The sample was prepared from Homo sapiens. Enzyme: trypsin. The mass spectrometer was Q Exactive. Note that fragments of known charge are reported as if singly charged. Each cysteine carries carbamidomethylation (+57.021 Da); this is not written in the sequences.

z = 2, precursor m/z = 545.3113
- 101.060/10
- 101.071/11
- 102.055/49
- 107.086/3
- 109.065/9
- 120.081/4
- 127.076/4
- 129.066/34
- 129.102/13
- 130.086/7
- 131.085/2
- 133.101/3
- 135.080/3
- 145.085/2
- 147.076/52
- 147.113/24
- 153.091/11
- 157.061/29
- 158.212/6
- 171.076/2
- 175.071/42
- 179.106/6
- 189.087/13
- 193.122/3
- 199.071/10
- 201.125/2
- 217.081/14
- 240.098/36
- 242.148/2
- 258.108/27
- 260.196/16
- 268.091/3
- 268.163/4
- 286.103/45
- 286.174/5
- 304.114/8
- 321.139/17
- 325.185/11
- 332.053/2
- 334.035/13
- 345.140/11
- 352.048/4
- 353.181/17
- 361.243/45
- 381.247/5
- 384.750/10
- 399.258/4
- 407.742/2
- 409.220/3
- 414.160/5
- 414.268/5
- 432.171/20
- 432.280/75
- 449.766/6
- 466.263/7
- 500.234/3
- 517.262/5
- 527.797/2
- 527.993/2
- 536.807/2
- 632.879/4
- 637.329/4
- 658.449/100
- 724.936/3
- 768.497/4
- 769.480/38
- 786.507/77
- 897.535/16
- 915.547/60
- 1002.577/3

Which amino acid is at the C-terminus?
That is lysine (K).

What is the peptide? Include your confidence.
{"SSEQILATLK": "99%"}

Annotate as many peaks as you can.
Q immonium	101.071
E immonium	102.055
y1-H2O	129.102
y1-NH3	130.086
a2	147.076
y1	147.113
b2-H2O	157.061
b2	175.071
internal-SE-CO	189.087
internal-SE-H2O	199.071
internal-SE	217.081
internal-EQ-H2O	240.098
internal-QI	242.148
internal-EQ	258.108
y2	260.196
internal-LAT-H2O	268.163
b3-H2O	286.103
internal-LAT	286.174
b3	304.114
internal-SEQ	345.140
y3	361.243
y7-H2O++	384.750
internal-ILAT	399.258
b4-H2O	414.160
y4-H2O	414.268
b4	432.171
y4	432.280
y8-NH3++	449.766
y6	658.449
y7-H2O	768.497
y7-NH3	769.480
y7	786.507
y8-H2O	897.535
y8	915.547
y9	1002.577

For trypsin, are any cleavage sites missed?
No missed sites.

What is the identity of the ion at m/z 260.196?
At m/z 260.196: y2, corresponding to the last 2 residues (LK), charge 1+.

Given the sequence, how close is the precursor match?
With a calculated m/z of 545.3111, the error comes to +0.3 ppm.

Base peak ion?
Ion y6 is the peak at m/z 658.449: the last 6 residues (ILATLK), charge 1+.